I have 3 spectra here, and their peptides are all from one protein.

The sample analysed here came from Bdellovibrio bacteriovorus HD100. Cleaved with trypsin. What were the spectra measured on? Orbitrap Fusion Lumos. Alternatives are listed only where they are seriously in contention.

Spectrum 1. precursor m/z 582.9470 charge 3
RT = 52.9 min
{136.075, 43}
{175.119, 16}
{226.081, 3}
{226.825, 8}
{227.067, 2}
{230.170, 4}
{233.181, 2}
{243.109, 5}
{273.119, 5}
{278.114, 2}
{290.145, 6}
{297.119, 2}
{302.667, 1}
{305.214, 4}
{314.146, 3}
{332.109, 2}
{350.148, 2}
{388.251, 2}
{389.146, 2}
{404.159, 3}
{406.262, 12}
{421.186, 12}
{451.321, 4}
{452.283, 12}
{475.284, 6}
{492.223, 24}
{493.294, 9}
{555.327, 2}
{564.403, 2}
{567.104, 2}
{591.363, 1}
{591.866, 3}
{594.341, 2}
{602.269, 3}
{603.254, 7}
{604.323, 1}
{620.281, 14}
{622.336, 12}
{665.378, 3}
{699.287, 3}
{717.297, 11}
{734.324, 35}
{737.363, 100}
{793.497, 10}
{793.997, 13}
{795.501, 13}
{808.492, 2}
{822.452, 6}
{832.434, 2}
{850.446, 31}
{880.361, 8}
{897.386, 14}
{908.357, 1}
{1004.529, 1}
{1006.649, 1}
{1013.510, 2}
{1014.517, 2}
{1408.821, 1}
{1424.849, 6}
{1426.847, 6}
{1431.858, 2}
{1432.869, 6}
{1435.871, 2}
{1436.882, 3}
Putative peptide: (+304.21)-TSEDLYNQAMDR
Probability: 99%
What each peak is:
y1	175.119
y2	290.145
y3	421.186
y4	492.223
y5	620.281
y6	734.324
y7	897.386
b1	406.262
b2	493.294
b3	622.336
b4	737.363
b5	850.446
b6	1013.510
y2-NH3	273.119
y3-NH3	404.159
y5-H2O	602.269
y5-NH3	603.254
y6-NH3	717.297
y7-NH3	880.361
b2-H2O	475.284
b3-H2O	604.323
b5-H2O	832.434
a3	594.341
a5	822.452
int(NQ)	243.109
int(YN)	278.114
int(NQA)	314.146
int(SED)	332.109
Y immonium	136.075
intact tag	305.214
b6 iso1	1014.517

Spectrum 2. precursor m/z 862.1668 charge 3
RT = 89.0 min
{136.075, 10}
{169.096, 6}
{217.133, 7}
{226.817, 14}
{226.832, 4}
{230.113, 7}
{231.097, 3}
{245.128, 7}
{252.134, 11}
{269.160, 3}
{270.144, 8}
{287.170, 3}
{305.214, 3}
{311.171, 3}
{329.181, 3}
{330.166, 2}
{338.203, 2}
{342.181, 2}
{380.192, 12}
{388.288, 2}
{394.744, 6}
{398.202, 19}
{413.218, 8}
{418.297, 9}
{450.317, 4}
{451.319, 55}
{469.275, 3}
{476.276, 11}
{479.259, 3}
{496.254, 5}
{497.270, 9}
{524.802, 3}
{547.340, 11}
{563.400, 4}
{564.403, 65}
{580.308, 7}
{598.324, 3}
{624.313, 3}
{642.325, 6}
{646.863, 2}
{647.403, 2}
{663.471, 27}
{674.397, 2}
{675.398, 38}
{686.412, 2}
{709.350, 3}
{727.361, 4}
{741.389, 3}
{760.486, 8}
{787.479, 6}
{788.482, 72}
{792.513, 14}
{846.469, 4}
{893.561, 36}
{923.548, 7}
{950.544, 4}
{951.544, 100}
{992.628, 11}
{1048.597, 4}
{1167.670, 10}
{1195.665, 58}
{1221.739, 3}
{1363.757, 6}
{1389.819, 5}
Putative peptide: (+304.21)-LEQIYPFPATQVTEVLK(+304.21)
Probability: 99%
What each peak is:
y1	451.319
y2	564.403
y3	663.471
y4	792.513
y5	893.561
y6	992.628
y8	1221.739
y10	1389.819
b1	418.297
b2	547.340
b3	675.398
b4	788.482
b5	951.544
b6	1048.597
b7	1195.665
b9	1363.757
y10-H2O^2	686.412
a3	647.403
a4	760.486
a5	923.548
a7	1167.670
int(PA)	169.096
int(PF-CO)	217.133
int(TQ)	230.113
int(TE)	231.097
int(PF)	245.128
int(PAT-H2O)	252.134
int(PAT)	270.144
int(TQV-H2O)	311.171
int(TQV)	329.181
int(VTE)	330.166
int(PFP)	342.181
int(PATQ)	398.202
int(PFPA)	413.218
int(PATQV)	497.270
int(PFPATQ)	642.325
Y immonium	136.075
intact tag	305.214

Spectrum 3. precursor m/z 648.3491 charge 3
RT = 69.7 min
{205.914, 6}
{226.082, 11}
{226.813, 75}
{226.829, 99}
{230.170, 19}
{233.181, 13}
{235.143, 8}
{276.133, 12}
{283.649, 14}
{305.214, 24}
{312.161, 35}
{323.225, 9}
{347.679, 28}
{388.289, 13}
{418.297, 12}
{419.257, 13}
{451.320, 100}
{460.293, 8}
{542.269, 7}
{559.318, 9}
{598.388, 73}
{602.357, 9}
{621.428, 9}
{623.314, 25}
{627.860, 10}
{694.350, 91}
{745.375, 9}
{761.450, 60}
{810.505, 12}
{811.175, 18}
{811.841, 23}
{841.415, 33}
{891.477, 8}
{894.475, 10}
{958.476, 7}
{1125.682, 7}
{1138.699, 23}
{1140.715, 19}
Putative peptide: (+304.21)-NM(+15.99)GAFQNVYFK(+304.21)
Probability: 99%
What each peak is:
y1	451.320
y2	598.388
y3	761.450
b1	419.257
b3	623.314
b4	694.350
b5	841.415
b3-CH4SO	559.318
int(FQ)	276.133
intact tag	305.214

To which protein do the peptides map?
oxoglutarate dehydrogenase (succinyl-transferring) (sucA, Q6MJP2).

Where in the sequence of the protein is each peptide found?
TSEDLYNQAMDR (464-475), LEQIYPFPATQVTEVLK (811-827), NMGAFQNVYFK (844-854).

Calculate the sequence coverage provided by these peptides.
The peptides include 40 of the 901 residues of the protein (4%).